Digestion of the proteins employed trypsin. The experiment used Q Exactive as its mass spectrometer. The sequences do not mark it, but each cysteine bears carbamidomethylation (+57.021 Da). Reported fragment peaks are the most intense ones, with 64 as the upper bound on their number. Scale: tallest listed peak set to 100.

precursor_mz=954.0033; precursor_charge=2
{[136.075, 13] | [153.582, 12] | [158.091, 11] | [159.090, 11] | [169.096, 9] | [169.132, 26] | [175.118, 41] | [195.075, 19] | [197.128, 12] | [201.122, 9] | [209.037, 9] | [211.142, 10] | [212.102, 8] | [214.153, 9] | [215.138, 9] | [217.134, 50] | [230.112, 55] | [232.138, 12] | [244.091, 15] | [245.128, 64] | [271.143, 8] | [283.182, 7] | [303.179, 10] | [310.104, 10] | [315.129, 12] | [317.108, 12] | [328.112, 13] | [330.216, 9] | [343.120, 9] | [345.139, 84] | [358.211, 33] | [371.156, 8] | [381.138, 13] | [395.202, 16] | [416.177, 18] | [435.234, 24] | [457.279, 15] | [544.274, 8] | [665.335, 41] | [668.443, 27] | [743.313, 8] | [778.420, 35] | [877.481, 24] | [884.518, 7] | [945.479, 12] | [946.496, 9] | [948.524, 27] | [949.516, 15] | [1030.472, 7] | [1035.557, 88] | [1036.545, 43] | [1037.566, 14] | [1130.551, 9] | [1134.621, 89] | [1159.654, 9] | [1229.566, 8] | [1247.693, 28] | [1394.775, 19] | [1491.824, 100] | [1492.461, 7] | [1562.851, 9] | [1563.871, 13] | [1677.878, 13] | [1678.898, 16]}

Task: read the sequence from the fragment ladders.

The neutral mass of the precursor (m/z 954.0033, 2+) is 1905.992 Da.

y series (read from the C-terminus; start 19.018, water plus a proton):
y1 175.118: +156.100 = R
y2 232.138: +57.020 = G
y3 395.202: +163.064 = Y
y? 665.335: +270.133 = a gap (could be N + R, in either order)
y? 778.420: +113.085 = L/I
y? 877.481: +99.061 = V
y? 948.524: +71.043 = A
y? 1035.557: +87.033 = S
y? 1134.621: +99.064 = V
y? 1247.693: +113.072 = L/I
y? 1394.775: +147.082 = F
y? 1491.824: +97.049 = P
y? 1562.851: +71.027 = A
y? 1677.878: +115.027 = D
Difference between MH+ and the last y ion: 229.12 = a gap (could be Q + T, in either order)

With a proton (1.007) as the starting point, the b ladder from the N-terminus reads:
b2 230.112: +229.105 = a gap (could be Q + T, in either order)
b3 345.139: +115.027 = D
b4 416.177: +71.038 = A

Putting the steps together: [229.105 Da]DAPFLVSAVL[270.133 Da]YGR. This is not a full sequence. Each L may be isoleucine.

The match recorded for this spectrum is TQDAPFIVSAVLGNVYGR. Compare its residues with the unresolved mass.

229.105 = TQ (calculated 229.106)
270.133 = GNV (calculated 270.133)
Peptide mass: 1905.995 Da (calculated).

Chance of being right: 99%
Identified fragments:
1491.824 → y14
1134.621 → y11
1035.557 → y10
345.139 → b3
245.128 → int PF
230.112 → b2
217.134 → int PF-CO
175.118 → y1
665.335 → y6
778.420 → y7
358.211 → int PFI
1247.693 → y12
948.524 → y9
877.481 → y8
1394.775 → y13
416.177 → b4
395.202 → y3
244.091 → int QD
457.279 → int PFIV
136.075 → imm(Y)
328.112 → b3-NH3
1677.878 → y16
945.479 → precursor-NH3 2+
232.138 → y2
315.129 → int QDA
158.091 → y1-NH3
1562.851 → y15
169.096 → int AP
212.102 → b2-H2O